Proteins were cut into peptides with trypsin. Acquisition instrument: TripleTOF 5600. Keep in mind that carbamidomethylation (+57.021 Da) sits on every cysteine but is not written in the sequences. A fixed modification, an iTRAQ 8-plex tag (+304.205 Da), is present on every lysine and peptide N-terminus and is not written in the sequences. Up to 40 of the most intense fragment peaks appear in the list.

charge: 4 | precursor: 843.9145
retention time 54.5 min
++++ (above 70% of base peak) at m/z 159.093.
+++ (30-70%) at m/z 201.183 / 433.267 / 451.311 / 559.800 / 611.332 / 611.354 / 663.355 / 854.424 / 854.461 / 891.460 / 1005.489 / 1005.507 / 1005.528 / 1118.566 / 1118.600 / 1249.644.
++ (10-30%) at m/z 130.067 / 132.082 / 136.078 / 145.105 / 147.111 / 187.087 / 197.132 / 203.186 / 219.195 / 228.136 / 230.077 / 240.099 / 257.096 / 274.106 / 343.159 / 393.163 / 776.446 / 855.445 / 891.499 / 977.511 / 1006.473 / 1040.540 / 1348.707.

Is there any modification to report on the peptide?
No, none.

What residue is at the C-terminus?
K (lysine).

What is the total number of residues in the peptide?
The peptide has 23 residues.

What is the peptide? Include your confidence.
* QTEIDNLMVQQLDGTVNEWGWCK: 99%

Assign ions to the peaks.
159.093 W immonium
228.136 int(NL)
230.077 int(DN)
343.159 int(IDN)
433.267 b1
451.311 y1
611.354 y2
663.355 b3
776.446 b4
854.461 y4
891.460 b5
1005.507 b6
1040.540 y5
1118.600 b7
1249.644 b8
1348.707 b9

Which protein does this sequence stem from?
phosphopyruvate hydratase (Ahy_B06g082926, A0A444YP26), residues 86 to 108 (other genes whose proteins hold it: 1).